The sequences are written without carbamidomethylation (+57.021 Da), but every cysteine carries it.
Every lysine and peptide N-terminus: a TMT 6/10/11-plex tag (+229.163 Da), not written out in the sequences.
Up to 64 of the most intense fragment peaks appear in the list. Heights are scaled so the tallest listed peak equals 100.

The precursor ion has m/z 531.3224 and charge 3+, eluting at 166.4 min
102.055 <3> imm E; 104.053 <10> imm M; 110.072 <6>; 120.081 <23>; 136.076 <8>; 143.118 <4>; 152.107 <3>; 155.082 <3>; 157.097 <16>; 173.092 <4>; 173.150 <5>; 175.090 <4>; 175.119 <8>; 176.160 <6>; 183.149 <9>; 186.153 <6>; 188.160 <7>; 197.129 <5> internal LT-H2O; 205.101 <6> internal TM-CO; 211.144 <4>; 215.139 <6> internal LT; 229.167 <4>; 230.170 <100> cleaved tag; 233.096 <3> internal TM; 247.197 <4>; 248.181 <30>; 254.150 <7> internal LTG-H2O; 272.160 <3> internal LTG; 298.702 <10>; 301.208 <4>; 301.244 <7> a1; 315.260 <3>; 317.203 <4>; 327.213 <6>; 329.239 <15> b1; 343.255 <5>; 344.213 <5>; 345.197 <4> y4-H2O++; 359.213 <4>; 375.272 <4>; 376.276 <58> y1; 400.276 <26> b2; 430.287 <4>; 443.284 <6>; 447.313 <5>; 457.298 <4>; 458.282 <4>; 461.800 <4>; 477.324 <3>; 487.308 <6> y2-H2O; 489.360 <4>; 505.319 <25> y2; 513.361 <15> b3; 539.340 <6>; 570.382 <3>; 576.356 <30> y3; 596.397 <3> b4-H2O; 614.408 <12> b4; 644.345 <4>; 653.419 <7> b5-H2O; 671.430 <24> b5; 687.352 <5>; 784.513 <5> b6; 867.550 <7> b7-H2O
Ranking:
* VALTGLTMAEK 99%
Theoretical neutral mass: 1590.9421 Da | Mass error: +2.1 ppm | Intensity explained: 61% | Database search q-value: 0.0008 | Measured neutral mass: 1590.945 Da | Order not fixed by the main ion series: T7-M8

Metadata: Proteins were digested with trypsin. MS/MS on Q Exactive HF, fragmentation by HCD.